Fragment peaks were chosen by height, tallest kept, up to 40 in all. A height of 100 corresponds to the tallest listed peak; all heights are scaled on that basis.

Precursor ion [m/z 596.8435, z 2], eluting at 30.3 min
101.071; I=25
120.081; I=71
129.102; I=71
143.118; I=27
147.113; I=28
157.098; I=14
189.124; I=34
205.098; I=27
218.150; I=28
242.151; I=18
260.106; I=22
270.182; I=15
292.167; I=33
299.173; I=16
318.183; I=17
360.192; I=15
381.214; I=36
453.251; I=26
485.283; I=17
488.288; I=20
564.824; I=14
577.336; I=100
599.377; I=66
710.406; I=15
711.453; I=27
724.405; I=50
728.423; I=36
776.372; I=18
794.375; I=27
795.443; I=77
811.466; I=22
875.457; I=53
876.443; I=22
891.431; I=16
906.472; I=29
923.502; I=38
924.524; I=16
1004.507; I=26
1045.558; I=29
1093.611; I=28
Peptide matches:
* VGLQAFPVYKA [0.99]
PTMs: none; Calculated monoisotopic mass: 1191.6652 Da; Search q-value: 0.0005; Taxon: Methanococcus maripaludis; Measured neutral mass: 1191.672 Da; Cleavage: one end was not made by the enzyme; Residues whose order the peaks leave open: P7-V8, K10-A11
Peak labels:
101.071; I=25 "Q immonium"
120.081; I=71 "F immonium"
129.102; I=71 "a2"
143.118; I=27 "none"
147.113; I=28 "none"
157.098; I=14 "b2"
189.124; I=34 "none"
205.098; I=27 "none"
218.150; I=28 "y2"
242.151; I=18 "int. LQ"
260.106; I=22 "none"
270.182; I=15 "b3"
292.167; I=33 "int. YK"
299.173; I=16 "int. GLQ"
318.183; I=17 "none"
360.192; I=15 "int. PVY"
381.214; I=36 "y3"
453.251; I=26 "none"
485.283; I=17 "none"
488.288; I=20 "int. PVYK"
564.824; I=14 "none"
577.336; I=100 "y5"
599.377; I=66 "none"
710.406; I=15 "none"
711.453; I=27 "none"
724.405; I=50 "y6"
728.423; I=36 "none"
776.372; I=18 "none"
794.375; I=27 "none"
795.443; I=77 "y7"
811.466; I=22 "none"
875.457; I=53 "none"
876.443; I=22 "none"
891.431; I=16 "none"
906.472; I=29 "y8-NH3"
923.502; I=38 "y8"
924.524; I=16 "none"
1004.507; I=26 "none"
1045.558; I=29 "none"
1093.611; I=28 "y10"

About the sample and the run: The study covers Nitratidesulfovibrio vulgaris str. Hildenborough and Methanococcus maripaludis S2. Sample conditions: treatment: monoculture; material: whole cells; medium: CCMA medium, anaerobic, 37 °C; time: stationary phase. Enzymatic digestion was performed using trypsin. Acquisition details: instrument Orbitrap Exploris 480, fragmentation HCD.